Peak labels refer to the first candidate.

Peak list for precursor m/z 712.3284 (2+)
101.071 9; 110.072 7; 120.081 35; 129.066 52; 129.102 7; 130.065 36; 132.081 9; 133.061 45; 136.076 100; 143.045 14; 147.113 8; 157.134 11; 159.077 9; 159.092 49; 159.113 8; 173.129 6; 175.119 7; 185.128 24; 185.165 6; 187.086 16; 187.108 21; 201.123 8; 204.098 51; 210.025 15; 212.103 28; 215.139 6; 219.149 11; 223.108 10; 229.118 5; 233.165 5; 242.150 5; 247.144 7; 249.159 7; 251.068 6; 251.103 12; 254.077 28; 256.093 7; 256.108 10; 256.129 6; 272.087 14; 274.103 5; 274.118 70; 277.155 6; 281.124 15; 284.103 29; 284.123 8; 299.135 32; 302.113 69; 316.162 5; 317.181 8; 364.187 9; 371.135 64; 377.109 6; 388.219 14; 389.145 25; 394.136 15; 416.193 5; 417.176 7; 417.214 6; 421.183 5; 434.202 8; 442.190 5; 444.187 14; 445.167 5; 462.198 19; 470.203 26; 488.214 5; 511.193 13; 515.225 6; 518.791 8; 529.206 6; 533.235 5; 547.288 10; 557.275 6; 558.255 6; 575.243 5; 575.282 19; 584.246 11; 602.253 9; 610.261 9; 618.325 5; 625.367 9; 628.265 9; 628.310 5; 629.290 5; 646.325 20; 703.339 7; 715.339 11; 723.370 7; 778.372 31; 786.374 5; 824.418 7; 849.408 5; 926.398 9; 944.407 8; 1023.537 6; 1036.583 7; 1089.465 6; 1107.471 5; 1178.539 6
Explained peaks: 101.071 internal-AG-28, 129.066 internal-AG, 133.061 y2, 136.076 imm(Y), 157.134 internal-LA-28, 159.077 internal-SA, 159.092 imm(W), 159.113 internal-SV-28, 185.128 internal-LA, 187.108 internal-SV, 204.098 y3, 212.103 internal-PN, 223.108 internal-SY-28, 242.150 internal-LAG, 249.159 internal-YL-28, 251.103 internal-SY, 256.129 internal-SAP, 274.118 a2, 277.155 internal-YL, 281.124 internal-PNS-18, 284.103 b2-18, 299.135 internal-PNS, 302.113 b2, 317.181 y4, 364.187 internal-SYL, 371.135 b3-18, 389.145 b3, 462.198 internal-PNSY, 470.203 b4-18, 488.214 b4, 575.243 b5, 575.282 internal-PNSYL, 628.265 b6-18, 778.372 y8, 849.408 y9, 926.398 b9-18, 944.407 b9, 1089.465 b10-18, 1107.471 b10
Proposed sequence: DWSVSAPNSYLAGG - 99%
Molecular formula: C63H90N16O22
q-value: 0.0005
Protein: THD domain-containing protein (PLOB_00044059, A0ABN8SIK4)
Protein positions: 58-71
Termini: one end was not made by the enzyme
Order not shown by the fragments: D1-W2, P7-S9

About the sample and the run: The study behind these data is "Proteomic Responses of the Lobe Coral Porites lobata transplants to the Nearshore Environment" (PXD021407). In terms of species, the sample is from Porites lobata. Sample details: material: coral fragment; extract: host S9 post-mitochondrial protein fraction, tryptic digest. Proteolysis was carried out with trypsin. The instrument in this experiment was Q Exactive; ions were fragmented by HCD.